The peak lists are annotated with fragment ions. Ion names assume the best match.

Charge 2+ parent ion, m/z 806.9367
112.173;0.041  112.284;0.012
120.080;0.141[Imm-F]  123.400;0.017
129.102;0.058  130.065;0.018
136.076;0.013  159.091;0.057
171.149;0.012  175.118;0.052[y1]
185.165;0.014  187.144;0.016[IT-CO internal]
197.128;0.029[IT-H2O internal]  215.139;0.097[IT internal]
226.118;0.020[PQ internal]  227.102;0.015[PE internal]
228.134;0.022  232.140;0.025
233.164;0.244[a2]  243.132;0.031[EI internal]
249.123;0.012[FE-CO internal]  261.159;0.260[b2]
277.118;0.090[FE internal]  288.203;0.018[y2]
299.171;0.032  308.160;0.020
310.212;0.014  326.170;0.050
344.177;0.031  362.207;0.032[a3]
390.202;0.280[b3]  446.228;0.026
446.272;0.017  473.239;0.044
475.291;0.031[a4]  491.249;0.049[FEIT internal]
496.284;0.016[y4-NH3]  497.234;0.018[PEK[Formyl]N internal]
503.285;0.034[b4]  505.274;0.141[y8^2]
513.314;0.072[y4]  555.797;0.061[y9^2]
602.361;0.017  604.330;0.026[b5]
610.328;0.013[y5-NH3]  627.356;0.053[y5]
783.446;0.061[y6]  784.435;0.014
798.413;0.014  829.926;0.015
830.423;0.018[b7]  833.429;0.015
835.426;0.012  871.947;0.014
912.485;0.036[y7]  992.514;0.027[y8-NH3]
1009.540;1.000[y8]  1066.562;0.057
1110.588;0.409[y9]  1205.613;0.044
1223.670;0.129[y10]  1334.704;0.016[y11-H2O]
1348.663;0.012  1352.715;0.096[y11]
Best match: LFEITPEK[Formyl]NPQLR 90%
Mods: formylation on K8
Chemical formula: C73H117N19O22
Error: -2.0 ppm
Explained intensity: 83%
Bonds covered: 10 of 12
Precursor neutral mass: 1611.859 Da

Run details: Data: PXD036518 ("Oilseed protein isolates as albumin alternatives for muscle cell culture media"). The sample: organism: Glycine max; material: soybean protein isolate; extract: alkaline extraction, acid precipitation, soluble at pH 7.2, ultrafiltration 3 kDa. Protease for the digest: trypsin. Spectra were recorded on Orbitrap Exploris 480 using HCD fragmentation.